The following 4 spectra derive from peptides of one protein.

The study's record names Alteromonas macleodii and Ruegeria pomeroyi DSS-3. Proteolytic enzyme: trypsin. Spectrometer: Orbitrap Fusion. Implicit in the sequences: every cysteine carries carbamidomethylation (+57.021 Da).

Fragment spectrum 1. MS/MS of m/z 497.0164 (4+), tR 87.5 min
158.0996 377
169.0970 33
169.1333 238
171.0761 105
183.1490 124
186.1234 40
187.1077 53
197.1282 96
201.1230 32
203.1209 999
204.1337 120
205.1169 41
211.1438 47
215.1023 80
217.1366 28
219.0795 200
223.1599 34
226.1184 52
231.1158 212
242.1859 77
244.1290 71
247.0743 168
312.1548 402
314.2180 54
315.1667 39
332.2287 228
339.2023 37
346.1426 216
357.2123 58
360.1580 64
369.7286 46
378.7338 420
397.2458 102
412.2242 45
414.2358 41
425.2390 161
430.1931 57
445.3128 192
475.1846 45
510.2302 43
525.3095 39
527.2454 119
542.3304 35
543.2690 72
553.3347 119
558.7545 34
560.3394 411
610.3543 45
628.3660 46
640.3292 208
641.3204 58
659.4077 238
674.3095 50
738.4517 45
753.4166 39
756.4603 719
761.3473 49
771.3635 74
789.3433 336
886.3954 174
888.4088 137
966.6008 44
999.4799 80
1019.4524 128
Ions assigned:
204.1337: y2 +GK
332.2287: y3 +K
445.3128: y4 +L
223.1599: y4 2+
560.3394: y5 +D
659.4077: y6 +V
756.4603: y7 +P
378.7338: y7 2+
966.6008: y9 +PL
231.1158: b2 +MV
346.1426: b3 +D
1019.4524: b9
510.2302: b9 2+
558.7545: b10 2+ +P
186.1234: y2-H2O
187.1077: y2-NH3
314.2180: y3-H2O
542.3304: y5-H2O
738.4517: y7-H2O
369.7286: y7-H2O 2+
203.1209: a2
169.1333: internal-PV-CO
183.1490: internal-PL-CO
197.1282: internal-PV
211.1438: internal-PL
215.1023: internal-VD
219.0795: internal-DM-CO
242.1859: internal-LK
244.1290: internal-DK
247.0743: internal-DM
312.1548: internal-PVD
315.1667: internal-KGE
357.2123: internal-LDK
360.1580: internal-DML
414.2358: internal-LDKG
425.2390: internal-LPVD
430.1931: internal-DKGE
475.1846: internal-DMLD
553.3347: internal-PVDLK
610.3543: internal-PVDLKG
Best match: MVDMLDKGEPLPVDLKGK, 99%

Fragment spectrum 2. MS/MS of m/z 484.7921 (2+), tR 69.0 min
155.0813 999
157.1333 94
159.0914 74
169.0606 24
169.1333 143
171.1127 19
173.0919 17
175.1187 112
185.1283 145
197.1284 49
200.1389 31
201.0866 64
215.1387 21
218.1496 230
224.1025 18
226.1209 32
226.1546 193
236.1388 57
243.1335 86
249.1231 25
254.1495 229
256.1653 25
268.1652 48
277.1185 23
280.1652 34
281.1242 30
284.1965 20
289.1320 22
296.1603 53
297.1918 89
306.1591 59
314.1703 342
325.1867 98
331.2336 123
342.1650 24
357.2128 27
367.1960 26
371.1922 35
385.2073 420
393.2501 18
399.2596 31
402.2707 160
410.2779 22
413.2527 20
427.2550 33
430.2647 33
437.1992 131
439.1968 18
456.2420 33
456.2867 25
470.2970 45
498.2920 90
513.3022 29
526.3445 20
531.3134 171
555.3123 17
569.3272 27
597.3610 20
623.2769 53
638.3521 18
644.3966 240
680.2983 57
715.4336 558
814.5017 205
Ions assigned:
218.1496: y2 +AK
331.2336: y3 +I
402.2707: y4 +A
531.3134: y5 +E
644.3966: y6 +I
715.4336: y7 +A
814.5017: y8 +V
155.0813: b2 +GP
254.1495: b3 +V
325.1867: b4 +A
638.3521: b7 +IEA
200.1389: y2-H2O
513.3022: y5-H2O
236.1388: b3-H2O
226.1546: a3
297.1918: a4
157.1333: internal-AI-CO
169.1333: internal-PV-CO
171.1127: internal-VA
173.0919: internal-EA-CO
185.1283: internal-AI
197.1284: internal-PV
201.0866: internal-EA
215.1387: internal-IE-CO
243.1335: internal-IE
256.1653: internal-AIA
268.1652: internal-PVA
284.1965: internal-VAI
296.1603: internal-AIE-H2O
314.1703: internal-AIE
385.2073: internal-AIEA
427.2550: internal-IEAI
Best match: GPVAIEAIAK, 99%

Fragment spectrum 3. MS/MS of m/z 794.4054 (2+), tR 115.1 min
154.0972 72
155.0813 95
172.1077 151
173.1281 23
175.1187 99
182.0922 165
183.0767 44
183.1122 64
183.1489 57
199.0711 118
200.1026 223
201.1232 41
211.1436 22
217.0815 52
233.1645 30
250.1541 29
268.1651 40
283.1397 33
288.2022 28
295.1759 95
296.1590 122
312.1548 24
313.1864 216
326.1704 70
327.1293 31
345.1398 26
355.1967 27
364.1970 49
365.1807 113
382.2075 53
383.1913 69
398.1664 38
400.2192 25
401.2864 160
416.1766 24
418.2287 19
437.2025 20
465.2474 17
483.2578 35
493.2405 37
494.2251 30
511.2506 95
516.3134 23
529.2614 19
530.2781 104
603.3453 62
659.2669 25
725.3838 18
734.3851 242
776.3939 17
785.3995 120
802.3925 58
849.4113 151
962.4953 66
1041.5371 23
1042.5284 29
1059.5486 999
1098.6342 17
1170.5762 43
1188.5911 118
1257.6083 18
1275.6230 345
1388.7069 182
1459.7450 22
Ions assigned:
175.1187: y1 +R
288.2022: y2 +L
401.2864: y3 +L
516.3134: y4 +D
603.3453: y5 +S
734.3851: y6 +M
849.4113: y7 +D
962.4953: y8 +L
1059.5486: y9 +P
530.2781: y9 2+
1188.5911: y10 +E
1275.6230: y11 +S
1388.7069: y12 +L
1459.7450: y13 +A
200.1026: b2 +QA
313.1864: b3 +L
400.2192: b4 +S
529.2614: b5 +E
1041.5371: y9-H2O
1042.5284: y9-NH3
1170.5762: y10-H2O
1257.6083: y11-H2O
182.0922: b2-H2O
183.0767: b2-NH3
295.1759: b3-H2O
296.1590: b3-NH3
382.2075: b4-H2O
383.1913: b4-NH3
511.2506: b5-H2O
172.1077: a2
785.3995: precursor-H2O 2+
173.1281: internal-LS-CO
183.1122: internal-LS-H2O
183.1489: internal-PL-CO
199.0711: internal-SE-H2O
201.1232: internal-LS
211.1436: internal-PL
217.0815: internal-SE
326.1704: internal-PLD
659.2669: internal-PLDMSD
Best match: QALSEPLDMSDLLR, 99%

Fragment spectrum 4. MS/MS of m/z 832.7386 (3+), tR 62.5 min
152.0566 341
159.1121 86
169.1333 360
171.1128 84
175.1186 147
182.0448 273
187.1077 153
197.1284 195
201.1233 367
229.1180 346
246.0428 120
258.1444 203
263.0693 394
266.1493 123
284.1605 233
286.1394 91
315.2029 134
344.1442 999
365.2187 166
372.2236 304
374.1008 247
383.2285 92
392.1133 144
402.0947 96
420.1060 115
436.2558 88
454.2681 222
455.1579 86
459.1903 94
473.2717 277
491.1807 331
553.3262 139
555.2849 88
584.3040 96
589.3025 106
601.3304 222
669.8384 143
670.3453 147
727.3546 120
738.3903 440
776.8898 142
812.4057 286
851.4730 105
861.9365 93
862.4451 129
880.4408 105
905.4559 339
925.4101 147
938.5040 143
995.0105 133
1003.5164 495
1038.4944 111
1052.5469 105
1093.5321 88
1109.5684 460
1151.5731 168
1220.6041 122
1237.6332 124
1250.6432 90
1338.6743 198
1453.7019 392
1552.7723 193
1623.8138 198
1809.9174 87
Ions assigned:
315.2029: y3 +PAK
372.2236: y4 +G
473.2717: y5 +T
601.3304: y6 +Q
738.3903: y7 +H
851.4730: y8 +I
938.5040: y9 +S
1052.5469: y10 +N
1109.5684: y11 +G
555.2849: y11 2+
1237.6332: y12 +Q
1338.6743: y13 +T
669.8384: y13 2+
1453.7019: y14 +D
727.3546: y14 2+
1552.7723: y15 +V
776.8898: y15 2+
1623.8138: y16 +A
812.4057: y16 2+
861.9365: y17 2+ +V
1809.9174: y18 +S
905.4559: y18 2+
1003.5164: y20 2+ +PV
229.1180: b2 +VE
344.1442: b3 +D
491.1807: b4 +M[Oxidation]
584.3040: y6-NH3
1220.6041: y12-NH3
995.0105: y20-NH3 2+
880.4408: b9-CH4SO
201.1233: a2
159.1121: internal-VS-CO
169.1333: internal-PV-CO
171.1128: internal-VA
187.1077: internal-VS
197.1284: internal-PV
258.1444: internal-SVA
263.0693: internal-DM[Oxidation]
266.1493: internal-PVS-H2O
284.1605: internal-PVS
286.1394: internal-AVD
374.1008: internal-EDM[Oxidation]-H2O
383.2285: internal-PVSV
392.1133: internal-EDM[Oxidation]
454.2681: internal-PVSVA
459.1903: internal-DM[Oxidation]PV
670.3453: y13 2+ 13C
862.4451: y17 2+ 13C
Best match: VEDM[Oxidation]PVSVAVDTQGNSIHQTGPAK, 99%

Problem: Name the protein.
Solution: Fumarate hydratase class I (SPO1498, Q5LTB6, Ruegeria pomeroyi).

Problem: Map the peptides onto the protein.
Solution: QALSEPLDMSDLLR (206-219), MVDMLDKGEPLPVDLKGK (353-370), GPVAIEAIAK (420-429), VEDMPVSVAVDTQGNSIHQTGPAK (470-493).

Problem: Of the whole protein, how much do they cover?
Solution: 13% of the protein: 66 of 502 residues.